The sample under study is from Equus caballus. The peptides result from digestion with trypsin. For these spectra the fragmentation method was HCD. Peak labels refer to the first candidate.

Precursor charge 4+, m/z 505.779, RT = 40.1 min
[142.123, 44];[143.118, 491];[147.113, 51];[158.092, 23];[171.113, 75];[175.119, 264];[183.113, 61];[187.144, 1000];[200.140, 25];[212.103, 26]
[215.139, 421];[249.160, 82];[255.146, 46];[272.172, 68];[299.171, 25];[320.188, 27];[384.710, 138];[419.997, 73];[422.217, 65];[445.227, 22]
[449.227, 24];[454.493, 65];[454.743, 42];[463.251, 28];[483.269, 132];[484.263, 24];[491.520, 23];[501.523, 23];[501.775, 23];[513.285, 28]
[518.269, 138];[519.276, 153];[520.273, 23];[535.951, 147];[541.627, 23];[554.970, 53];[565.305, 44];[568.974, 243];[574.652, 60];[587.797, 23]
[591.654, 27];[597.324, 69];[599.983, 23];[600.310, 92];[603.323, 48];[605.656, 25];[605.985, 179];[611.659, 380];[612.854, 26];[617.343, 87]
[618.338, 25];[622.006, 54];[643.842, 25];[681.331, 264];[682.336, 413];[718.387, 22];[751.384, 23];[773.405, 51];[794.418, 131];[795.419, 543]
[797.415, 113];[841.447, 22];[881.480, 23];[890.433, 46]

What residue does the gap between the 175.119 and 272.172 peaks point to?
Taking the difference yields 97.053, in agreement with proline (P), residue mass 97.053.

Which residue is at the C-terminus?
Arginine (R)

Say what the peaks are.
y1 (175.119), y2 (272.172), y4 (483.269), y5²⁺ (320.188), y6²⁺ (384.710), y7²⁺ (449.227), y12³⁺ (541.627), y13³⁺ (574.652), y14⁴⁺ (463.251), b2 (171.113), b3 (299.171), b12³⁺ (513.285), y1-NH3 (158.092), y2-NH3 (255.146), y6-NH3 (751.384), y10-NH3²⁺ (643.842), b10-NH3²⁺ (618.338), a2 (143.118), prec-NH3⁴⁺ (501.523), prec-NH3⁴⁺ M+1 (501.775)

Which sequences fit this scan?
1. GLQVYRLHREERPNPR, probability 99%